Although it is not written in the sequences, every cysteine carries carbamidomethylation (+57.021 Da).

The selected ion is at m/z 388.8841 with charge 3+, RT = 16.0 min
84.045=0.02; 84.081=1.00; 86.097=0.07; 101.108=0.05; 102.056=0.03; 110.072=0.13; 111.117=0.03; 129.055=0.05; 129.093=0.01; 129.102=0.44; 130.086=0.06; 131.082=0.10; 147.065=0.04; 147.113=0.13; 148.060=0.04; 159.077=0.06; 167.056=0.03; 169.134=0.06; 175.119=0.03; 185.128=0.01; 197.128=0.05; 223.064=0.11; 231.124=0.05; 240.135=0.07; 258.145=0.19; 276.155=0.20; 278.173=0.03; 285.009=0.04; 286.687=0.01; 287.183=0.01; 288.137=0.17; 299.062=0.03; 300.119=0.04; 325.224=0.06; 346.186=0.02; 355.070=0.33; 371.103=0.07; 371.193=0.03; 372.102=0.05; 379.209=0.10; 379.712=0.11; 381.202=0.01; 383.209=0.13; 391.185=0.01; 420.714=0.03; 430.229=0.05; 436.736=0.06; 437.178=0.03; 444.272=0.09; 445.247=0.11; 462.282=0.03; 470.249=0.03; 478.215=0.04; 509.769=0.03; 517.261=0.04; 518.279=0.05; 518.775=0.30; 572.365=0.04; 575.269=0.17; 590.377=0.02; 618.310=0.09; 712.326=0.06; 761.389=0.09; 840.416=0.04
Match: KPVKHPSDEK
ID confidence: 0.99
Modified residues: none | Molecular formula: C51H85N15O16 | Calculated monoisotopic mass: 1163.6299 Da | Bonds covered: 9 of 9 | Protein's organism: Homo sapiens
Annotated peaks: 84.045 = immonium E-H2O | 84.081 = immonium K-NH3 | 101.108 = a1 | 102.056 = immonium E | 110.072 = immonium H | 129.102 = y1-H2O | 130.086 = y1-NH3 | 147.113 = y1 | 258.145 = y2-H2O | 276.155 = y2 | 286.687 = b5-H2O^2+ | 288.137 = y5^2+ | 300.119 = int. PSD | 325.224 = b3 | 346.186 = y9^3+ | 383.209 = precursor-NH3^3+ | 391.185 = y3 | 420.714 = y7^2+ | 436.736 = b8-NH3^2+ | 437.178 = int. HPSD | 445.247 = b8^2+ | 462.282 = int. PVKH | 470.249 = y8^2+ | 478.215 = y4 | 509.769 = b9^2+ | 518.775 = y9^2+ | 572.365 = b5-H2O | 575.269 = y5 | 590.377 = b5 | 712.326 = y6 | 840.416 = y7

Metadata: The sample analysed here came from Homo sapiens. Conditions of this sample: material: glioblastoma cell line cells. The method of fragmentation was HCD.